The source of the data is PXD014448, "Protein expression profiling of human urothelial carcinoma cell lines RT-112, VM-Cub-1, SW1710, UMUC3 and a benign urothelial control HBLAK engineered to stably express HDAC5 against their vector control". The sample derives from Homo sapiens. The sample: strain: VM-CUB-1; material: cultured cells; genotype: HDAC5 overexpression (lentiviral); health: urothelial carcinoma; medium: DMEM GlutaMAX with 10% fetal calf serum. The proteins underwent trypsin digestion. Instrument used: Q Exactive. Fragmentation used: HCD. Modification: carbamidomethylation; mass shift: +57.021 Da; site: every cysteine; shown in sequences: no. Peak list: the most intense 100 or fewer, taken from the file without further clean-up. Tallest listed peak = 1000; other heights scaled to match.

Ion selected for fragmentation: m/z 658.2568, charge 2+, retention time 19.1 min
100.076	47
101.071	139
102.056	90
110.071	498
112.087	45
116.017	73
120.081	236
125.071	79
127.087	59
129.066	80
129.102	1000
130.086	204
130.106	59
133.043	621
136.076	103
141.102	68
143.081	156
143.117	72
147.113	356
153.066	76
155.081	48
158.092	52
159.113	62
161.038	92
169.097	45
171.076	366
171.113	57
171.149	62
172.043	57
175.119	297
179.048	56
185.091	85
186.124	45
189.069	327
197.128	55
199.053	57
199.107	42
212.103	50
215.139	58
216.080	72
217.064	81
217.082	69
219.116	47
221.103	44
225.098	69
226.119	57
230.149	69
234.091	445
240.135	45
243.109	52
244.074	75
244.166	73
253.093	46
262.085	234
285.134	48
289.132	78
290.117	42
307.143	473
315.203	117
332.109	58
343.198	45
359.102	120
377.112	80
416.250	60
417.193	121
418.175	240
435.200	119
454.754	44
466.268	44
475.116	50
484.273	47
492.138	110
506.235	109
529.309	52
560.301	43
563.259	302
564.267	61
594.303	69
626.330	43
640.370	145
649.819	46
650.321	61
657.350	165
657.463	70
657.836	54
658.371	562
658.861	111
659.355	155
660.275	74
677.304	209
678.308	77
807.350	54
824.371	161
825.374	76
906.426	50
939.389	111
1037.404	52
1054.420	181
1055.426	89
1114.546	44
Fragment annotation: y1 at 147.113 | y2 at 307.143 | y3 at 435.200 | y4 at 506.235 | y5 at 563.259 | y6 at 677.304 | y7 at 824.371 | y8 at 939.389 | y9 at 1054.420 | b2 at 262.085 | b3 at 377.112 | b4 at 492.138 | y1-H2O at 129.102 | y1-NH3 at 130.086 | y2-H2O at 289.132 | y2-NH3 at 290.117 | y3-H2O at 417.193 | y3-NH3 at 418.175 | y6-NH3 at 660.275 | y7-NH3 at 807.350 | y9-NH3 at 1037.404 | b2-H2O at 244.074 | b3-H2O at 359.102 | a1 at 133.043 | a2 at 234.091 | int. GA at 129.066 | int. TD at 217.082 | int. NGA at 243.109 | int. TDD at 332.109 | imm(Q) at 101.071 | imm(F) at 120.081 | y1-H2O isotope at 130.106 | y5 isotope at 564.267 | y6 isotope at 678.308 | y7 isotope at 825.374 | y9 isotope at 1055.426
Candidates, best first:
#1 CTDDFNGAQCK, probability 0.99
Modifications: only the fixed ones
Formula: C51H78N16O21S2
Explained intensity: 52%
Source protein: 26S proteasome regulatory subunit 6A (PSMC3, P17980)
Location: 387-397
Residues the ladder does not order: C1-T2